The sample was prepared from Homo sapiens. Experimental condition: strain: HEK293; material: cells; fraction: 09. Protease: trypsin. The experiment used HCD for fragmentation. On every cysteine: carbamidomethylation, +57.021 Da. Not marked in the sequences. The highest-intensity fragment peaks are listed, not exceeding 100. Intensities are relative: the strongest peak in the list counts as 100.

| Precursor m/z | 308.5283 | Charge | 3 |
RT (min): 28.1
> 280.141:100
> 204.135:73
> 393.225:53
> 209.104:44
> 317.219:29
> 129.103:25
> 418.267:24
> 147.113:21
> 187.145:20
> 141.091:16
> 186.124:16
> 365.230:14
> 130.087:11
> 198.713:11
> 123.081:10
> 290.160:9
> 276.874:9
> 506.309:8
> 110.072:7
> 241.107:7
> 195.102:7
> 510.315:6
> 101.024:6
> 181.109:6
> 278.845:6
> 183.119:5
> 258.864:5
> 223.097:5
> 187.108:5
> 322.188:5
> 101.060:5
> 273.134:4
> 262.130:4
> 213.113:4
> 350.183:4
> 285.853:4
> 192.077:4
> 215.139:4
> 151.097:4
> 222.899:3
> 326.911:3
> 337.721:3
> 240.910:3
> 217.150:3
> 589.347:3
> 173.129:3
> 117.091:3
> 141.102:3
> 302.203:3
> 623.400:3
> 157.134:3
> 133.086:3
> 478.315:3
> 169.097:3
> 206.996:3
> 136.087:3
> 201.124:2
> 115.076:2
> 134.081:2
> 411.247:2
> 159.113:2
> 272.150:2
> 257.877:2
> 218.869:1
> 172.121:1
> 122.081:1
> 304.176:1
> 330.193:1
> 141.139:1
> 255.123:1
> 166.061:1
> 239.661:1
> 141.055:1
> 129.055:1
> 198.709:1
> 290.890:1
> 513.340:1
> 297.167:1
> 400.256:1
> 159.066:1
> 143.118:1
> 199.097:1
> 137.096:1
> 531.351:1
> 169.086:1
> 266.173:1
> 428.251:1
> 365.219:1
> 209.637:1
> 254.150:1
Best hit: AHAIITLGK
Estimated probability: 99%
Not ruled out: none close
Elemental formula: C42H74N12O11 | Share of listed intensity explained: 69% | Protein's organism: Homo sapiens | Residues whose order the peaks leave open: A1-H2
What each peak is:
mz,ion
147.113,y1
204.135,y2
317.219,y3
159.113,y3^2+
418.267,y4
209.637,y4^2+
531.351,y5
209.104,b2
280.141,b3
393.225,b4
506.309,b5
129.103,y1-H2O
130.087,y1-NH3
186.124,y2-H2O
187.108,y2-NH3
400.256,y4-H2O
201.124,y4-NH3^2+
513.340,y5-H2O
262.130,b3-H2O
589.347,b6-H2O
181.109,a2
365.230,a4
478.315,a5
187.145,int. IT-CO
215.139,int. IT
322.188,int. HAI
110.072,Imm-H